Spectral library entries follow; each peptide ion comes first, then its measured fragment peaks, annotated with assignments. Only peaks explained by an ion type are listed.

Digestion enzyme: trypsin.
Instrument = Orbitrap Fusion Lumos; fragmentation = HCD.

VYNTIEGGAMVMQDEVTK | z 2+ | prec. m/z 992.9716
129.103 : 18 <y1-H2O>
136.076 : 51 <imm(Y)>
147.113 : 17 <y1>
187.145 : 14 <int TI-CO>
188.104 : 15 <int NT-CO>
197.129 : 10 <int TI-H2O>
198.088 : 30 <int NT-H2O>
215.140 : 13 <int TI>
216.099 : 45 <int NT>
235.145 : 72 <a2>
248.161 : 26 <y2>
263.140 : 53 <b2>
278.115 : 29 <int YN>
311.173 : 21 <int NTI-H2O>
329.183 : 14 <int NTI>
347.230 : 15 <y3>
361.152 : 34 <int YNT-H2O>
377.183 : 39 <b3>
379.163 : 22 <int YNT>
450.237 : 10 <a4>
458.226 : 9 <int NTIE>
460.221 : 81 <b4-H2O>
476.274 : 19 <y4>
478.231 : 59 <b4>
504.179 : 9 <int MQDE>
573.305 : 28 <b5-H2O>
702.342 : 14 <b6-H2O>
719.360 : 32 <y6>
850.400 : 71 <y7>
905.435 : 8 <b9>
949.469 : 35 <y8>
1080.510 : 43 <y9>
1151.547 : 21 <y10>
1208.569 : 32 <y11>
1265.590 : 100 <y12>
1507.716 : 23 <y14>
How sure: very high